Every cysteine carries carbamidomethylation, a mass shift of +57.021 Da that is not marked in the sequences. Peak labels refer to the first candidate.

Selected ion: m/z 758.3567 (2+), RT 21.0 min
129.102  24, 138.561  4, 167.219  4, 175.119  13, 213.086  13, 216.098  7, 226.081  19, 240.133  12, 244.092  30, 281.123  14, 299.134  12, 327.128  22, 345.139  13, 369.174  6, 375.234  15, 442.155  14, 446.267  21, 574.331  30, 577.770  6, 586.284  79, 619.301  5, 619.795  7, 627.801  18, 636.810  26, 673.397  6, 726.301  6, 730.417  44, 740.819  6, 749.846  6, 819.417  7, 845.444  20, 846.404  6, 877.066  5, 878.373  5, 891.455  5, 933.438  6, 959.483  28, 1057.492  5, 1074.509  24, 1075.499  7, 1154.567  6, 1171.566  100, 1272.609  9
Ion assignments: y1+ +R (175.119) | y3+ +SL (375.234) | y4+ +A (446.267) | y5+ +Q (574.331) | y6+ +V (673.397) | y7+ +G (730.417) | y8+ +D (845.444) | y9+ +N (959.483) | y10+ +D (1074.509) | y11+ +P (1171.566) | y11++ (586.284) | y12+ +T (1272.609) | y12++ (636.810) | b2+ +EN (244.092) | b3+ +T (345.139) | y10-NH3+ (1057.492) | y11-NH3++ (577.770) | y12-H2O++ (627.801) | b2-H2O+ (226.081) | b3-H2O+ (327.128) | a2+ (216.098) | precursor-NH3++ (749.846) | int(PD) (213.086) | int(PDND) (442.155)
Proposed peptide: ENTPDNDGVQASLR
Estimated probability: 99%
Modifications: none | Precursor error: +1.8 ppm | Backbone bonds with an ion: 11 of 13 | Protein match: Endocytosis protein RME-8 (rme-8, G5ED36) | Organism: Caenorhabditis elegans | Residues the ladder does not order: E1-N2, S12-L13

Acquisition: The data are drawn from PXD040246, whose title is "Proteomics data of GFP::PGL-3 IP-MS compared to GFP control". Sample from Caenorhabditis elegans. Proteins were cut into peptides with trypsin. The spectra come from Orbitrap Exploris 480, and fragmentation was by HCD.